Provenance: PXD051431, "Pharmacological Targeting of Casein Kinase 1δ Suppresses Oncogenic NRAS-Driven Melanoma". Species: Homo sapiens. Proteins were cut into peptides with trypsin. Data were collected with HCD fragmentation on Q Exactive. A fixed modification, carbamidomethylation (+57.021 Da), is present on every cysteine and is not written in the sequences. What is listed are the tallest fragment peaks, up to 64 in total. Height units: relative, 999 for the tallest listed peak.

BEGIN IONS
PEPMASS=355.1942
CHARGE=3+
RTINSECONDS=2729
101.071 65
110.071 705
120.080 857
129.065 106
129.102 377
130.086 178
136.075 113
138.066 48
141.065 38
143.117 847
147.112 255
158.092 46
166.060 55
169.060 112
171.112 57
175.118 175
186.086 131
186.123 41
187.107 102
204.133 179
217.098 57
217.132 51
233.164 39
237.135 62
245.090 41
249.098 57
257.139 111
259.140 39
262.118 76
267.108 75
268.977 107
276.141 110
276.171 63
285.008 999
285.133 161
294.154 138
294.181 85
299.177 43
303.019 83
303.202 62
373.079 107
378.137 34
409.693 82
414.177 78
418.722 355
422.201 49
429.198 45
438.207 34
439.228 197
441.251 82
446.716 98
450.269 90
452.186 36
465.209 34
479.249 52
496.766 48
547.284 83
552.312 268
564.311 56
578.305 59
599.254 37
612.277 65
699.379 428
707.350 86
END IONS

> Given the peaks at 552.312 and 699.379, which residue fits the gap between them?
Delta = 147.067; match: phenylalanine (F) (residue mass 147.068).

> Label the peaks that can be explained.
101.071 [a2] | 110.071 [imm. H] | 120.080 [imm. F] | 129.065 [b2] | 136.075 [imm. Y] | 158.092 [y1-NH3] | 175.118 [y1] | 259.140 [y2-NH3] | 294.154 [internal-GVH] | 418.722 [y6^2+] | 422.201 [y3-NH3] | 439.228 [y3] | 496.766 [y8^2+] | 552.312 [y4] | 699.379 [y5]

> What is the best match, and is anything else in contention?
- AGVHFIYTR (prob. 99%)

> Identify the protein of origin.
Heterogeneous nuclear ribonucleoprotein F (HNRNPF, P52597), residues 41 to 49.